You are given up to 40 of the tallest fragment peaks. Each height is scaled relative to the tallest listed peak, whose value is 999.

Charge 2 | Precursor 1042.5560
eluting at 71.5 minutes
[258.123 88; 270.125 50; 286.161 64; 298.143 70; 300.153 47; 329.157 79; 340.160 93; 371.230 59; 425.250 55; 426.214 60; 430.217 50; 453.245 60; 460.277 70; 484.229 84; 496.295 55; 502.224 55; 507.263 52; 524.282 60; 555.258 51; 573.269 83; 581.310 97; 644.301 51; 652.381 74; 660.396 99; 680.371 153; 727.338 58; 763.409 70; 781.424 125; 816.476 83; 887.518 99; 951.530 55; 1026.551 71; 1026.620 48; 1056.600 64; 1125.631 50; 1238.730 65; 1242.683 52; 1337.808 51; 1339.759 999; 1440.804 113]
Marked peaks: {"460.277": "y4+", "660.396": "y6+ +TV", "816.476": "y8+ +GV", "887.518": "y9+ +A", "1242.683": "y13+", "1339.759": "y14+ +P", "1440.804": "y15+ +T", "502.224": "b4+", "573.269": "b5+ +A", "644.301": "b6+ +A", "371.230": "y3-H2O+", "298.143": "b3-H2O+", "484.229": "b4-H2O+", "555.258": "b5-H2O+", "727.338": "b7-H2O+", "258.123": "int(WA)", "300.153": "int(VAE)", "340.160": "int(PGGQ)", "453.245": "int(PGGQL)", "524.282": "int(PGGQLA)"}
Proposed peptide: ESVWAATPGGQLAGVTVAEIK, 0.90
Calculated mass: 2083.0950 Da
Precursor mass error: +1.2 ppm
Bond coverage: 9 of 20
Measured neutral mass: 2083.097 Da

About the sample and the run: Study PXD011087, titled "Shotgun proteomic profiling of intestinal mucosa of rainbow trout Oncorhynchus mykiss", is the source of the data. The sample is from Oncorhynchus mykiss. Sample conditions: material: posterior intestinal mucosa; treatment: Yersinia ruckeri biotype 2 (A7959-11) bath exposure; time: 3 days post exposure; extract: FASP tryptic digest. For digestion, trypsin was used. The instrument in this experiment was TripleTOF 5600.